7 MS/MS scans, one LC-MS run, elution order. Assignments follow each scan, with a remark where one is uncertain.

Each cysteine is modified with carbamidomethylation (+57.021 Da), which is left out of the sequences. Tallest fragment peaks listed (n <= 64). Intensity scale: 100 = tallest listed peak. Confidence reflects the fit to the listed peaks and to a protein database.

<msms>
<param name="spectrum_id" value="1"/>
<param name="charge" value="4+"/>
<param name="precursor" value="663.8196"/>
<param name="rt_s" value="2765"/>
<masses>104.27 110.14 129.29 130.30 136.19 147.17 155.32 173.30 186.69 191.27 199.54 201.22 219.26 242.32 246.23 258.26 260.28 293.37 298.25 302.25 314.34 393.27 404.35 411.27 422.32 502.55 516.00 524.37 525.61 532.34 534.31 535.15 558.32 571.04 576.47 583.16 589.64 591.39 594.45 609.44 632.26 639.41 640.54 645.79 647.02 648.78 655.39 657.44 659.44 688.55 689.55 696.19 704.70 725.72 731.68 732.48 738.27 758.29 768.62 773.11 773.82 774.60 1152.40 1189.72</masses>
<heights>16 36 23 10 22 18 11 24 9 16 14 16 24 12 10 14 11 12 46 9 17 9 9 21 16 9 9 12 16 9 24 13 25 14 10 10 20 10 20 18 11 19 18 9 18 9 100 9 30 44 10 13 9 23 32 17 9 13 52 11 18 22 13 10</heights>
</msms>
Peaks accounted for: {"688.55": "y16+++", "110.14": "imm H", "731.68": "y17+++", "659.44": "p-H2O++++", "219.26": "b2", "129.29": "y1-H2O", "136.19": "imm Y", "147.17": "y1", "314.34": "b3-H2O", "104.27": "imm M", "191.27": "a2", "201.22": "b2-H2O", "773.11": "y12++", "576.47": "y4", "583.16": "y9++", "591.39": "y14+++", "516.00": "y12+++", "704.70": "y11++"}
Rank 1: MSIQEYELIHQDKEDESCLRK as its M+1 isotope
Est. probability: 95%
From protein: Phosducin (Pdc, Q9QW08); Species: Mus musculus; Order taken from the database: M1-S2, I3-Q4, Y6-E7, Q11-D12, K13-S17, C18-R20

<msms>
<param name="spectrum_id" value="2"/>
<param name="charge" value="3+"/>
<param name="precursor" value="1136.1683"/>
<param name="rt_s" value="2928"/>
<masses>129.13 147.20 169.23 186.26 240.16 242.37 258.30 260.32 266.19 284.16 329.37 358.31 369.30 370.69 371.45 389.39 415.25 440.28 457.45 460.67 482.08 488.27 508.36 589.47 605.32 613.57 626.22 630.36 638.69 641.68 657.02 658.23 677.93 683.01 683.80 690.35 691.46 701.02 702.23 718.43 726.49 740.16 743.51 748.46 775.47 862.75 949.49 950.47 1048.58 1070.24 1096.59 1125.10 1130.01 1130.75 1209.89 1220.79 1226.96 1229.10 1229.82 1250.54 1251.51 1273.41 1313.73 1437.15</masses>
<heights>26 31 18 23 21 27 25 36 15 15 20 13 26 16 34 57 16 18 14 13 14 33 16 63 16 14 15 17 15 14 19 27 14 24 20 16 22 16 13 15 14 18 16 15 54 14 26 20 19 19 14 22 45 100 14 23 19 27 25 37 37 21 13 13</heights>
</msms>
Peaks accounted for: {"589.47": "y5", "389.39": "y3", "775.47": "y7", "1130.01": "p-H2O+++", "1250.54": "y12", "260.32": "y2", "488.27": "y4", "147.20": "y1", "658.23": "b6", "1229.10": "b23++", "129.13": "y1-H2O", "949.49": "y9", "186.26": "b2", "950.47": "y9 M+1", "1048.58": "y10", "630.36": "a6", "690.35": "y13++", "701.02": "b13++", "415.25": "b4", "718.43": "y6", "284.16": "b3-NH3", "862.75": "y8", "1313.73": "b12"}
Rank 1: GQDNQDSSHQESSLQQEAGEDSVSSGETVELK as its M+1 isotope
Est. probability: 80%
Also possible: anything else [20%]

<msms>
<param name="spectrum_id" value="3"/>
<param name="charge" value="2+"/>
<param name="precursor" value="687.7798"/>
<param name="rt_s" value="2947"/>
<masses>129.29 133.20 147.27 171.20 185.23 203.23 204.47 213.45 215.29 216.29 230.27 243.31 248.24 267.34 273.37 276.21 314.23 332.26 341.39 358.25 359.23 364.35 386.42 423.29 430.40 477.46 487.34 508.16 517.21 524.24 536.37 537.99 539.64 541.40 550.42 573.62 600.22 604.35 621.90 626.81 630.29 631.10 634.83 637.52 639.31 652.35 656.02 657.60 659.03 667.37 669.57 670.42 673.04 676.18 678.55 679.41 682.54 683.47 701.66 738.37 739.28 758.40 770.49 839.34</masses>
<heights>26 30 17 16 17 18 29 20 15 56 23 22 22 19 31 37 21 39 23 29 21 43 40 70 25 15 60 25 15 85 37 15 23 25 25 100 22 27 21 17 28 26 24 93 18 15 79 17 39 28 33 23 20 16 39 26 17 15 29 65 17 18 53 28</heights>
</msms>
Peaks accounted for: {"637.52": "y5", "524.24": "y4", "423.29": "b3", "738.37": "y6 or b6", "364.35": "y3", "276.21": "b2", "536.37": "b4", "204.47": "y2", "129.29": "y1-H2O", "550.42": "y9++", "248.24": "a2", "147.27": "y1"}
Rank 1: N[Deamidated]CM[Oxidation]LTTLCCGK
Est. probability: 99%
Precursor mass error: +0.2 ppm; From protein: Rhodopsin (Rho, P15409); Species: Mus musculus; Order taken from the database: N1-C2

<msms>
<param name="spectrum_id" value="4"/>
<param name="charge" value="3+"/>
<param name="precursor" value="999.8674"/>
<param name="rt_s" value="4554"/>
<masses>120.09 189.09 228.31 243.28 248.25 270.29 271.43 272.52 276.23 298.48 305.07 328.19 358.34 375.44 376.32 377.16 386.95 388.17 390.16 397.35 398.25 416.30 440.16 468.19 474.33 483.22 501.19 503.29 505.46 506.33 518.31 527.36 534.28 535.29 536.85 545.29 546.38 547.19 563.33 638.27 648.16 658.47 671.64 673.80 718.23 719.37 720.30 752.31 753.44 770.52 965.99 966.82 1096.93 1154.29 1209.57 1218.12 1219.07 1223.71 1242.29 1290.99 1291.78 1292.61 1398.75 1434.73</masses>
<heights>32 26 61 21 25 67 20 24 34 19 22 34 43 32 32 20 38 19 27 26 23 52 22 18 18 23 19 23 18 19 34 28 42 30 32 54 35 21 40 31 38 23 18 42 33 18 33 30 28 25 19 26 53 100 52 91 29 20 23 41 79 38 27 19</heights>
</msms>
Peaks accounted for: {"1154.29": "y21++", "1218.12": "y22++", "1291.78": "y23++", "270.29": "b3-H2O", "545.29": "b5-H2O", "1096.93": "y20++", "416.30": "b4", "563.33": "b5", "376.32": "y3", "120.09": "imm F", "1398.75": "y13", "966.82": "y18++", "189.09": "b2", "248.25": "y2", "770.52": "y7-NH3"}
Rank 1: TSVQFQN[Deamidated]FLPTVVHPGDLQTQLAVQTK
Est. probability: 45%
Also possible: TSVQFQNFLPTVVHPGDLQTQLAVQTK as its M+1 isotope [20%]; TSVQFQNFLPTVVHPGDLQ[Deamidated]TQLAVQTK [10%]; TSVQFQ[Deamidated]NFLPTVVHPGDLQTQLAVQTK [5%]; anything else [20%]

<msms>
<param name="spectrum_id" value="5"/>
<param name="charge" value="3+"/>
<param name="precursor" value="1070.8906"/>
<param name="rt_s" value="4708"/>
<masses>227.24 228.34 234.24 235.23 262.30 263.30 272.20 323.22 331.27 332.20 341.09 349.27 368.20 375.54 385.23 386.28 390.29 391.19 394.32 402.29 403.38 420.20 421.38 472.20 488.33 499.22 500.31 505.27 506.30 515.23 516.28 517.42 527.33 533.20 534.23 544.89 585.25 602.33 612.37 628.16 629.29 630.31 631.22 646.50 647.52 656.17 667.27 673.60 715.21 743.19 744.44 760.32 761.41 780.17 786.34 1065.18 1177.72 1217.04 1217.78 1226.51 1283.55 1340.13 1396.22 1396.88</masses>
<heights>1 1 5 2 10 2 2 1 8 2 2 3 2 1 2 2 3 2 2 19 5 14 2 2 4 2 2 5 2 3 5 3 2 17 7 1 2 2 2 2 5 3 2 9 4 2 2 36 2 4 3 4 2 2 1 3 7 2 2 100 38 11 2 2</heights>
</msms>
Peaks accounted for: {"1226.51": "y23++", "1283.55": "y24++", "673.60": "y6", "402.29": "b4-H2O", "533.20": "b5", "420.20": "b4", "1340.13": "y25++", "262.30": "b2", "646.50": "b6", "331.27": "b3-H2O", "534.23": "b5 M+1", "1177.72": "y22++", "516.28": "b5-NH3", "234.24": "a2", "505.27": "y4", "403.38": "b4-H2O M+1", "760.32": "b7", "488.33": "y4-NH3", "647.52": "b6 M+1", "390.29": "y3", "349.27": "b3", "515.23": "b5-H2O", "421.38": "b4 M+1", "506.30": "y4 M+1", "761.41": "b7 M+1"}
Rank 1: NFSAIINPPQ[Deamidated]ACILAIGASEDKLIPADNEK
Est. probability: 30%
Also possible: NFSAIIN[Deamidated]PPQACILAIGASEDKLIPADNEK [5%]; anything else [65%]
The doubt is over which residue is modified.

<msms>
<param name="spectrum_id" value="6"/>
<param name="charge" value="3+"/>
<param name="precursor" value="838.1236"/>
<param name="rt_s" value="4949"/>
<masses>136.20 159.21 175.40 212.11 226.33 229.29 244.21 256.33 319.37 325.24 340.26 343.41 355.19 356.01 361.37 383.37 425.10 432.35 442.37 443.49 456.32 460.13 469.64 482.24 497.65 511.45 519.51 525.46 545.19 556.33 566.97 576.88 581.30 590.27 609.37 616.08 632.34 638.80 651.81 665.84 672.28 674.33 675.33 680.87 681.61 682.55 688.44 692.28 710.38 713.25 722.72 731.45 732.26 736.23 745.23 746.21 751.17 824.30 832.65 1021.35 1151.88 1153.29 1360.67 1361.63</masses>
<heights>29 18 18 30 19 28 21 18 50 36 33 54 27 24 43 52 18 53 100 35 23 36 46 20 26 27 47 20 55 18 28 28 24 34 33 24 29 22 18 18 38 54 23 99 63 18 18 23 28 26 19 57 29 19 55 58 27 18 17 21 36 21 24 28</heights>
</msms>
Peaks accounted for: {"442.37": "b4", "680.87": "y12++", "746.21": "b14++", "731.45": "y13++", "545.19": "y5", "674.33": "y6", "343.41": "b3", "432.35": "y4", "319.37": "y3", "469.64": "b9++", "1151.88": "b11", "325.24": "b3-H2O", "443.49": "b4 M+1", "632.34": "y11++", "355.19": "b7++", "511.45": "y9++ or a5", "616.08": "b12-H2O++", "1360.67": "y12", "675.33": "y6 M+1", "244.21": "b2", "226.33": "b2-H2O", "175.40": "y1"}
Rank 1: DKVVPVADIITPNQFEAELLSGR as its M+1 isotope
Est. probability: 90%
From protein: Pyridoxal kinase (Pdxk, Q8K183); Species: Mus musculus; Order taken from the database: D1-K2, P5-A7, D8-I9, N13-Q14, F15-A17, S21-G22

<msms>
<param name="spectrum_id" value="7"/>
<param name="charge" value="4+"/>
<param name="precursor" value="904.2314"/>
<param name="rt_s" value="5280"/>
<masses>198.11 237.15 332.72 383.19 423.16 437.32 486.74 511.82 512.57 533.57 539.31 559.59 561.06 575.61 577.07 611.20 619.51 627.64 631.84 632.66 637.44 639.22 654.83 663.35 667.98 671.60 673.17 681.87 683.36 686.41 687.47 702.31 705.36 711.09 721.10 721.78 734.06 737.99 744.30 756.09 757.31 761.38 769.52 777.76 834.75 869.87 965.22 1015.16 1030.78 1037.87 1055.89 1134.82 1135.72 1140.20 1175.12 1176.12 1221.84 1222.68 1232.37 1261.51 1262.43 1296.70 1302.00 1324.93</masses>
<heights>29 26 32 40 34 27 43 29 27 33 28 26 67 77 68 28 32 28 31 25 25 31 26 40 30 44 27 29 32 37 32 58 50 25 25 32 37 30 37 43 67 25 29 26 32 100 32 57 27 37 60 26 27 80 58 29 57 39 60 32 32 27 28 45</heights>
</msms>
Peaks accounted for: {"1261.51": "y25++", "332.72": "b7++", "667.98": "b15++", "511.82": "b11++", "437.32": "b4", "673.17": "y12++", "1296.70": "y26++", "1135.72": "b25++", "559.59": "y5", "237.15": "b2"}
Rank 1: HVTVIGGGLMGAGIAQVAAATGHTVVLVDQ[Deamidated]TEDILAK
Est. probability: 30%
Also possible: HVTVIGGGLMGAGIAQVAAATGHTVVLVDQTEDILAK as its M+1 isotope [10%]; HVTVIGGGLMGAGIAQ[Deamidated]VAAATGHTVVLVDQTEDILAK [10%]; anything else [50%]

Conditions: organism=Mus musculus. The study profiles the retinal proteome of three inherited retinal degeneration mouse models (rd10, RhoP23H/WT and Rpe65 knockout) against age- and sex-matched wild-type mice to find shared disease pathways and drug targets in retinitis pigmentosa. Cohorts were raised at two institutions and measured in three facilities with data-dependent or data-independent acquisition. The runs here are P23H heterozygous retinas from one data-dependent acquisition cohort. The sample: material: retina; genotype: RhoP23H/WT heterozygous; health: retinitis pigmentosa model (autosomal dominant). The sample was digested using trypsin. MS/MS on Orbitrap Fusion Lumos, fragmentation by HCD. Fragment tolerance: 0.5 m/z.